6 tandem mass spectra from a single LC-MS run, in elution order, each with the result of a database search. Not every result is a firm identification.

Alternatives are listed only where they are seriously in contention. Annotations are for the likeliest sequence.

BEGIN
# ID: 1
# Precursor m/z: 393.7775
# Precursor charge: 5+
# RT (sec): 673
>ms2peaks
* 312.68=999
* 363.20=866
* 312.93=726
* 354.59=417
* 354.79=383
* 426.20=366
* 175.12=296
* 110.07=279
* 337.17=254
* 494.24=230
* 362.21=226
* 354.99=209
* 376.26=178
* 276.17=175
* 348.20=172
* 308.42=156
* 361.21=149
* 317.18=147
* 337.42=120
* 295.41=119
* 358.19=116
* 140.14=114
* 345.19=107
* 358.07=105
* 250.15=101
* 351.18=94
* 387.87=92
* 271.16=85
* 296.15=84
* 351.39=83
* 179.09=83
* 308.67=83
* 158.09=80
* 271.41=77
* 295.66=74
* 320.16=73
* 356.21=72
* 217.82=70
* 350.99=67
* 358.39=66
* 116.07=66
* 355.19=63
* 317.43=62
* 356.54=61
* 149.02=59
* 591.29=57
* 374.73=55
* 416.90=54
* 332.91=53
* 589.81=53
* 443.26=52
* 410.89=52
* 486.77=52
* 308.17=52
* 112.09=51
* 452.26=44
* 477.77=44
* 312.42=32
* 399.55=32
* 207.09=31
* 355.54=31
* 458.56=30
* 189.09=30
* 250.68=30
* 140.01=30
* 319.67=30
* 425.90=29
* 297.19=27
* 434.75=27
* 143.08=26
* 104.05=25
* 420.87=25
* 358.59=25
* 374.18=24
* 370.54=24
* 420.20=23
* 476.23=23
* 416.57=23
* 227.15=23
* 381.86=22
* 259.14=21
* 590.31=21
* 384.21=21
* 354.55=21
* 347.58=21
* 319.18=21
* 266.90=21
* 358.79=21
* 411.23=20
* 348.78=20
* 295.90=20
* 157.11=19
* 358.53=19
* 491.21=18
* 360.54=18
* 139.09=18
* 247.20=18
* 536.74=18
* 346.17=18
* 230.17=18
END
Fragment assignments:
175.12	y1+
276.17	y2+
363.20	y3+
494.24	y4+
591.29	y5+
296.15	y5++
227.15	b3+++
491.21	b9+++
157.11	y1-H2O+
158.09	y1-NH3+
259.14	y2-NH3+
345.19	y3-H2O+
346.17	y3-NH3+
476.23	y4-H2O+
374.73	b4-H3PO4++
443.26	b5-H3PO4++
486.77	b6-H3PO4++
374.18	p-H3PO4^5
104.05	imm. M
110.07	imm. H
112.09	imm. R-NH3
230.17	cleaved tag
Likeliest peptide: (tmt)-RRHS(ph)HSHS(ph)PMSTR (75%); else (tmt)-RRHSHS(ph)HS(ph)PMSTR (20%)
The fragments leave the site open.

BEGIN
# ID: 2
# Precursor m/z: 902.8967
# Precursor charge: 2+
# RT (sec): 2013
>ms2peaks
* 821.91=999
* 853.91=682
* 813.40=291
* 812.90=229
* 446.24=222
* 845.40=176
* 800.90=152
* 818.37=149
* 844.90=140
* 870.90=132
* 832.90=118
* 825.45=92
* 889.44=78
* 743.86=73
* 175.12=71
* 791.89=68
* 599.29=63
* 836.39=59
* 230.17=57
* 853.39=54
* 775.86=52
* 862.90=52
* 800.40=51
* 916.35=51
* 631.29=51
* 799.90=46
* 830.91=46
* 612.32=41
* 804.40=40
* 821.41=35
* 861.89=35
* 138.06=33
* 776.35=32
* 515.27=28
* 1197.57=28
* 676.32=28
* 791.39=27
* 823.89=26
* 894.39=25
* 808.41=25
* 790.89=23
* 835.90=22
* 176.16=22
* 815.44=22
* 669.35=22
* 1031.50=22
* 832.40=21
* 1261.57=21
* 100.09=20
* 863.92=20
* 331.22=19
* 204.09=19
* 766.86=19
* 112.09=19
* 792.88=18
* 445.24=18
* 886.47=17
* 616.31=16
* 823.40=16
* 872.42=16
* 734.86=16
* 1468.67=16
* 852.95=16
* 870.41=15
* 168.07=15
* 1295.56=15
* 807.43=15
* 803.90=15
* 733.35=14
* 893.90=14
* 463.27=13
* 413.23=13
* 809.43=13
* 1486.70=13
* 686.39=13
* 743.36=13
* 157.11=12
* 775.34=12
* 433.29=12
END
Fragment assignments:
175.12	y1+
676.32	y5+
889.44	y7+
331.22	b1+
446.24	b2+
916.35	b6+
157.11	y1-H2O+
612.32	y5-CH4SO+
825.45	y7-CH4SO+
872.42	y7-NH3+
1261.57	y11-H3PO4+
1295.56	y11-CH4SO+
631.29	y11-H3PO4++
515.27	b3-H3PO4+
616.31	b4-H3PO4+
818.37	b6-H3PO4+
1031.50	b8-H3PO4+
766.86	b12-H3PO4++
853.91	p-H3PO4++
870.90	p-CH4SO++
893.90	p-H2O++
894.39	p-NH3++
112.09	imm. R-NH3
230.17	cleaved tag
Likeliest peptide: (tmt)-TDS(ph)TSDGRPAWM(ox)R (60%); else (tmt)-TDSTS(ph)DGRPAWM(ox)R (25%); else (tmt)-TDST(ph)SDGRPAWM(ox)R (15%)
The fragments leave the site open.

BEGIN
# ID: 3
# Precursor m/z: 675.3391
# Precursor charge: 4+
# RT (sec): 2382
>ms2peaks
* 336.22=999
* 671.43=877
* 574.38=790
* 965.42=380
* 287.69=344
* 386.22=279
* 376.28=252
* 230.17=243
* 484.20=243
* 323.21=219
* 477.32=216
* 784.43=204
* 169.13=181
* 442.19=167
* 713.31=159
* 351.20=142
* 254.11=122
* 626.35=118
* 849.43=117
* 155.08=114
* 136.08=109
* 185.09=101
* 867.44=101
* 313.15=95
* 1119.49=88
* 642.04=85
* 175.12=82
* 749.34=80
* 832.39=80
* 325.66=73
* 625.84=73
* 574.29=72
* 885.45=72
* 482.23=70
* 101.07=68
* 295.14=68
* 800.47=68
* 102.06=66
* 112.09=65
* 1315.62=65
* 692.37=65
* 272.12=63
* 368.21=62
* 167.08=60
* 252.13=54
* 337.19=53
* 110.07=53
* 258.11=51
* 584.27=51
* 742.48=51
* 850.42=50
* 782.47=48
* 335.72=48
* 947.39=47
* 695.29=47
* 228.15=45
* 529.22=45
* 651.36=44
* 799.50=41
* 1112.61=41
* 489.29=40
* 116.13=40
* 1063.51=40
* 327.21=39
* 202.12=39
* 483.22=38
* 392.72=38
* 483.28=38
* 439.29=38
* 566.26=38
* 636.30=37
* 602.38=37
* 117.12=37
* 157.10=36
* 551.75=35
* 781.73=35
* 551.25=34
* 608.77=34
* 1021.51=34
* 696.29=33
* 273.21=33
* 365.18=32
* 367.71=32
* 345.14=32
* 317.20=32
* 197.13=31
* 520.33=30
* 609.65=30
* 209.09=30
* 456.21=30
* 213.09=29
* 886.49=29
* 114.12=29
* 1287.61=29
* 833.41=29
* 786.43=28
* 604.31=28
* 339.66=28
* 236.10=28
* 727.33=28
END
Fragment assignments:
376.28	y1+
477.32	y2+
574.38	y3+
287.69	y3++
671.43	y4+
336.22	y4++
800.47	y5+
1112.61	y8+
692.37	y11++
317.20	b1+
484.20	b2+
749.34	b5+
965.42	b7+
1119.49	b9+
1315.62	b11+
327.21	y4-H2O++
782.47	y5-H2O+
386.22	b2-H3PO4+
483.28	b3-H3PO4+
832.39	b6-H2O+
867.44	b7-H3PO4+
1021.51	b9-H3PO4+
456.21	a2+
1287.61	a11+
155.08	int. PG
157.10	int. PS-CO
167.08	int. PS-H2O
169.13	int. PV-CO
185.09	int. PS
197.13	int. PV
213.09	int. DP
252.13	int. PGP
254.11	int. PSS-H2O
258.11	int. QE
272.12	int. PSS
295.14	int. PSQ-H2O
313.15	int. PSQ
345.14	int. SQE
351.20	int. PGPV
442.19	int. PSQE
482.23	int. PPATD
584.27	int. PSSPSQ
636.30	int. PSQEPP
101.07	imm. Q
102.06	imm. E
230.17	cleaved tag
Likeliest peptide: (tmt)-SS(ph)PPATDPGPVPSSPSQEPPTK(tmt) (98%)
Calculated mass: 2697.3304 Da | Matched intensity: 70% | Bond coverage: 12 of 21

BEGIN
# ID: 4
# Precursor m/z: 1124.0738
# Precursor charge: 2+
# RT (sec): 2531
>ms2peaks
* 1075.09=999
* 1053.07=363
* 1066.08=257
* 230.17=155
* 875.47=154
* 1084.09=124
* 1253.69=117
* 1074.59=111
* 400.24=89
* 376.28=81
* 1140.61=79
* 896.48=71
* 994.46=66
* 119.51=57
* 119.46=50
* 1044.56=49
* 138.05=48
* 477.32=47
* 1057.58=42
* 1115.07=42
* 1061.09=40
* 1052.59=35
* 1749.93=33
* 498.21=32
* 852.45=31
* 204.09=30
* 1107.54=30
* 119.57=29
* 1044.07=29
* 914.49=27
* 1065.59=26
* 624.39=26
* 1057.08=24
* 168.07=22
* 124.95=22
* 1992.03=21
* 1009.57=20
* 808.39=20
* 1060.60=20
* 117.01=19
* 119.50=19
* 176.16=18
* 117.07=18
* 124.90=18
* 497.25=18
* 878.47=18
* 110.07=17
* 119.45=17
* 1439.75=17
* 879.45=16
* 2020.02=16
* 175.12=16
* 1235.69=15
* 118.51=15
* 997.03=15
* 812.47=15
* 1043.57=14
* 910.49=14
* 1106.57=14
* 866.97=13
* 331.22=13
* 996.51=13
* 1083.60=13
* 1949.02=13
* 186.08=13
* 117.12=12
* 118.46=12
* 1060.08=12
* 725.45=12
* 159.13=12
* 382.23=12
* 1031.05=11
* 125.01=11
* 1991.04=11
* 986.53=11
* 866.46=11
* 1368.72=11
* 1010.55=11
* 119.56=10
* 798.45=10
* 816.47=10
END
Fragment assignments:
376.28	y1+
477.32	y2+
624.39	y3+
812.47	y5+
986.53	y7+
1140.61	y9+
1253.69	y10+
1368.72	y11+
1439.75	y12+
1749.93	y15+
875.47	y15++
331.22	b1+
498.21	b2+
808.39	b5+
994.46	b7+
1107.54	b8+
1235.69	y10-H2O+
866.46	y15-H2O++
400.24	b2-H3PO4+
896.48	b7-H3PO4+
1009.57	b8-H3PO4+
1075.09	p-H3PO4++
1115.07	p-H2O++
497.25	int. PGRAD
230.17	cleaved tag
Likeliest peptide: (tmt)-TS(ph)PGRADLPGSSSTFTK(tmt) (99%)
Calculated mass: 2246.1350 Da | Matched intensity: 53% | Bond coverage: 11 of 16

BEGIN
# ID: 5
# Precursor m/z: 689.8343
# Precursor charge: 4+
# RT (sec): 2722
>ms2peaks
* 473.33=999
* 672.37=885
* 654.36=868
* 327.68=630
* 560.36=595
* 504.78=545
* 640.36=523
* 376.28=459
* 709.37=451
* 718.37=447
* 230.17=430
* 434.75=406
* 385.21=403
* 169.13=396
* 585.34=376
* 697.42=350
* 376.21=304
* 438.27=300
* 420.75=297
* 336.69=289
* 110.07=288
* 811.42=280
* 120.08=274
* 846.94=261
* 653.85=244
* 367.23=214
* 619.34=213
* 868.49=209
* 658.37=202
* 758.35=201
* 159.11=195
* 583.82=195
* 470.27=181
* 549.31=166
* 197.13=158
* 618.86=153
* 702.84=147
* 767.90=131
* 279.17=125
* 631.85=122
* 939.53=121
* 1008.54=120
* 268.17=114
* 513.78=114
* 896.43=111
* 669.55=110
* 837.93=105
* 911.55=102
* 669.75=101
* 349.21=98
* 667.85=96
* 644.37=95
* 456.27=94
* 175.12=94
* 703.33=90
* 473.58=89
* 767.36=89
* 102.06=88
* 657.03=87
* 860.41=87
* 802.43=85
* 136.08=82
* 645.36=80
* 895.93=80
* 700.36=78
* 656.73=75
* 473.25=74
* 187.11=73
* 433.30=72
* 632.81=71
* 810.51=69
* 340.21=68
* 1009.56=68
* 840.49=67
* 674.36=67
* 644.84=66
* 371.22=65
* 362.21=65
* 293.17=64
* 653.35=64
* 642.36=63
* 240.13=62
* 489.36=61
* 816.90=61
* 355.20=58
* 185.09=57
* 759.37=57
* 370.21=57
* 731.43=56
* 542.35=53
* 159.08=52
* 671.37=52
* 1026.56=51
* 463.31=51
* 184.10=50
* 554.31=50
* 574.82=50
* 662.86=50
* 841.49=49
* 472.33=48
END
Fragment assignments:
376.28	y1+
473.33	y2+
560.36	y3+
697.42	y4+
349.21	y4++
911.55	y6+
456.27	y6++
549.31	y8++
632.81	y9++
367.23	b1+
438.27	b2+
585.34	b3+
293.17	b3++
672.37	b4+
336.69	b4++
385.21	b5++
868.49	b6+
434.75	b6++
939.53	b7+
470.27	b7++
1026.56	b8+
513.78	b8++
542.35	y3-H2O+
340.21	y4-H2O++
583.82	y9-H3PO4++
619.34	y10-H3PO4++
702.84	y11-H3PO4++
767.36	y12-H3PO4++
816.90	y13-H3PO4++
860.41	y14-H3PO4++
895.93	y15-H3PO4++
654.36	b4-H2O+
327.68	b4-H2O++
376.21	b5-H2O++
1008.54	b8-H2O+
504.78	b8-H2O++
554.31	b9-H2O++
644.37	a4+
840.49	a6+
159.08	int. AS
159.11	int. SV-CO
169.13	int. PV-CO
185.09	int. SP
187.11	int. SV
197.13	int. PV
268.17	int. PVA
355.20	int. SPVA
102.06	imm. E
110.07	imm. H
120.08	imm. F
230.17	cleaved tag
896.43	y15-H3PO4++ iso1
Likeliest peptide: (tmt)-HAFSPVASVES(ph)AS(ph)GETLHSPK(tmt) (85%); else (tmt)-HAFSPVAS(ph)VESAS(ph)GETLHSPK(tmt) (10%)
The fragments leave the site open.
Calculated mass: 2755.3025 Da | Matched intensity: 68% | Bond coverage: 15 of 20

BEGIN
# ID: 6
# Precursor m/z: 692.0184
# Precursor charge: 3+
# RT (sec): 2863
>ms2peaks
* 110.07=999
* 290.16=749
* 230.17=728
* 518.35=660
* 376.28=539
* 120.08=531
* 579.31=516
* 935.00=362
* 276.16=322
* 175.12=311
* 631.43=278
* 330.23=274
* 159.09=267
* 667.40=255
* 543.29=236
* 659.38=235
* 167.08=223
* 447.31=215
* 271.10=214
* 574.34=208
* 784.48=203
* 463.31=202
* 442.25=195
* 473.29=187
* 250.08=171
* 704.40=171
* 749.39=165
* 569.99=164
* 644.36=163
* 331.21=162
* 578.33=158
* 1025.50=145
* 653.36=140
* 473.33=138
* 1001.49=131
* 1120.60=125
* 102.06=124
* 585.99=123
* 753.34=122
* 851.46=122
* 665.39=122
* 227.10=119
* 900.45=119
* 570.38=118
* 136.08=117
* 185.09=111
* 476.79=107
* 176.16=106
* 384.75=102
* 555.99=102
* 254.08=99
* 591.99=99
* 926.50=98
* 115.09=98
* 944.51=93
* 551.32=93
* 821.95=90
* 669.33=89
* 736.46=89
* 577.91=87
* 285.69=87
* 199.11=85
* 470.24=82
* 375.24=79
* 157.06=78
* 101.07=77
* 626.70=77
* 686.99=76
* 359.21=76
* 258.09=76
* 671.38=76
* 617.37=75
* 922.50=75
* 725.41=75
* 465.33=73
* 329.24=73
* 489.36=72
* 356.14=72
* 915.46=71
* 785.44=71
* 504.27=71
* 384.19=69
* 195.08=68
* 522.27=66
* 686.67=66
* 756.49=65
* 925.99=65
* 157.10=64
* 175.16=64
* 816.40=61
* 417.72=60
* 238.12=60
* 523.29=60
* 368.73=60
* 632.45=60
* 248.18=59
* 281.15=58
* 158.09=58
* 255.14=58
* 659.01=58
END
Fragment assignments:
376.28	y1+
447.31	y2+
518.35	y3+
631.43	y4+
384.75	y5++
476.79	y7++
753.34	b5-H3PO4+
110.07	imm. H
230.17	cleaved tag
Likeliest peptide: (tmt)-SS(ph)SS(ph)LLASPSHIAAK(tmt) (25%); else (tmt)-SSS(ph)S(ph)LLASPSHIAAK(tmt) (25%); else (tmt)-SS(ph)S(ph)SLLASPSHIAAK(tmt) (15%); else (tmt)-SSS(ph)SLLAS(ph)PSHIAAK(tmt) (10%)
The fragments leave the site open.

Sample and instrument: Organism of origin: Mus musculus. Sample conditions: material: liver; extract: phosphopeptides (IMAC enrichment). Protease used: trypsin. The spectra come from Q Exactive Plus, and fragmentation was by HCD.